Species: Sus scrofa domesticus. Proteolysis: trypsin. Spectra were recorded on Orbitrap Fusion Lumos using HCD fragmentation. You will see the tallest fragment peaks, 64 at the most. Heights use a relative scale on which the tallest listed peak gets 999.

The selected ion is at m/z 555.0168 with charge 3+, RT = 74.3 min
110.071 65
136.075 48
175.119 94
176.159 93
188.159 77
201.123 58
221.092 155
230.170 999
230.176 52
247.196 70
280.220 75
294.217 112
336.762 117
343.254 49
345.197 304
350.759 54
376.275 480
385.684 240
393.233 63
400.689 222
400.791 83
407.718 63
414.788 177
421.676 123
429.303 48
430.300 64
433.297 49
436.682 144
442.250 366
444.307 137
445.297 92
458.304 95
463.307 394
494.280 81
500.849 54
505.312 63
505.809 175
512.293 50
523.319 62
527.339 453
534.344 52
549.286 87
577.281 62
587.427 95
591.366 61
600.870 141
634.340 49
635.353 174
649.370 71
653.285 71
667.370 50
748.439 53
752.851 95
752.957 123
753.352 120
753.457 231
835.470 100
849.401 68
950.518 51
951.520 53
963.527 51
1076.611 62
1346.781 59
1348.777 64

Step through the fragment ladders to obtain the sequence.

A neutral mass of 1662.029 Da follows from the precursor at m/z 555.0168 with charge 3+.

The y ladder begins at 19.018 (water plus a proton) and is read from the C-terminus:
y1 376.275: +357.257 = K(+229.16)
y2 463.307: +87.032 = S
y4 635.353: +172.046 = perhaps D + G (order unknown)
y5 748.439: +113.086 = L/I
y6 835.470: +87.031 = S
y7 963.527: +128.057 = Q
y8 1076.611: +113.084 = L/I
The last y ion falls 586.42 short of MH+, which corresponds to K(+229.16) with the terminal +229.16

The steps fix [TMT6plex]-K[TMT6plex]LQSL[gap 172.046]SK[TMT6plex], where a mass stands for residues that they leave open. Each L may be isoleucine.

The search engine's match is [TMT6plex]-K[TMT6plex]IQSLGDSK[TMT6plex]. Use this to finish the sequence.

Gap 172.046 -> GD (172.048)
Calculated mass 1662.028 Da; observed 1662.029 Da.

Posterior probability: 99%
Interpreted peaks:
376.275: y1
463.307: y2
635.353: y4
748.439: y5
835.470: y6
963.527: y7
1076.611: y8
587.427: b1
294.217: b1(2+)
350.759: b2(2+)
414.788: b3(2+)
458.304: b4(2+)
600.870: b7(2+)
445.297: y2-18
230.170: intact tag